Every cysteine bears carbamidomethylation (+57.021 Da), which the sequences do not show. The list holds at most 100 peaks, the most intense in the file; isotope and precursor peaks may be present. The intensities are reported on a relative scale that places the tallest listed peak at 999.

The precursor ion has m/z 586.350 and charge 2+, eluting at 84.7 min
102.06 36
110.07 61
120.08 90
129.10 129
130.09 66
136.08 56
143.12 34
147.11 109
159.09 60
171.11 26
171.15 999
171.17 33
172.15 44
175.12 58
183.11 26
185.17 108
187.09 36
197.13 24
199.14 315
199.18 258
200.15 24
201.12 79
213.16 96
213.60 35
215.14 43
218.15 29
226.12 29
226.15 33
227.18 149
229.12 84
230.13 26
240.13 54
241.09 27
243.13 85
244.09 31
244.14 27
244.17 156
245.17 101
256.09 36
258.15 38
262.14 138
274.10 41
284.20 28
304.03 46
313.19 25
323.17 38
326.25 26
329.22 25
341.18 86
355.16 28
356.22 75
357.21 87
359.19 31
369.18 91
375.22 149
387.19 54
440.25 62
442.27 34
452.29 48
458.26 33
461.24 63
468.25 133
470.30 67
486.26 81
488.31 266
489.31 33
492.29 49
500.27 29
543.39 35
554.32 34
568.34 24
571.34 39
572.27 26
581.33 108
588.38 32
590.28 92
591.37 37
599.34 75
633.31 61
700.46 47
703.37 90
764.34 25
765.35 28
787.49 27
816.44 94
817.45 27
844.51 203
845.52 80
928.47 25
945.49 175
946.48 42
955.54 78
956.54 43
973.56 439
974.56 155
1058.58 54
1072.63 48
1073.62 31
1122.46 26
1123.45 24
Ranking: {"VVEGSIVLLDK": "99%"}
Modified residues: none
Theoretical neutral mass: 1170.6860 Da
Matched intensity: 58%
Cleavages seen: 9 of 10
Observed mass: 1170.685 Da
Fragment annotation:
| m/z | ion |
|---|---|
| 147.11 | y1 |
| 262.14 | y2 |
| 375.22 | y3 |
| 488.31 | y4 |
| 700.46 | y6 |
| 787.49 | y7 |
| 844.51 | y8 |
| 973.56 | y9 |
| 1072.63 | y10 |
| 199.14 | b2 |
| 129.10 | y1-H2O |
| 130.09 | y1-NH3 |
| 357.21 | y3-H2O |
| 470.30 | y4-H2O |
| 955.54 | y9-H2O |
| 171.15 | a2 |
| 183.11 | internal SI-H2O |
| 185.17 | internal IV-CO |
| 199.18 | internal LL-CO |
| 201.12 | internal SI |
| 213.16 | internal IV |
| 227.18 | internal LL |
| 229.12 | internal VE |
| 240.13 | internal GSI-H2O |
| 256.09 | internal EGS-H2O |
| 258.15 | internal GSI |
| 274.10 | internal EGS |
| 326.25 | internal IVL |
| 387.19 | internal EGSI |
| 102.06 | imm(E) |
| 172.15 | a2 M+1 |
| 489.31 | y4 M+1 |
| 845.52 | y8 M+1 |
| 956.54 | y9-H2O M+1 |
| 974.56 | y9 M+1 |

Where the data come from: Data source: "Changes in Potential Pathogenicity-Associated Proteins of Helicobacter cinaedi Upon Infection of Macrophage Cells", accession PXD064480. Source species: Helicobacter cinaedi CCUG 18818 = ATCC BAA-847. Recorded for this sample: strain: ATCC BAA-847. The peptides result from digestion with trypsin. Acquired on Q Exactive HF.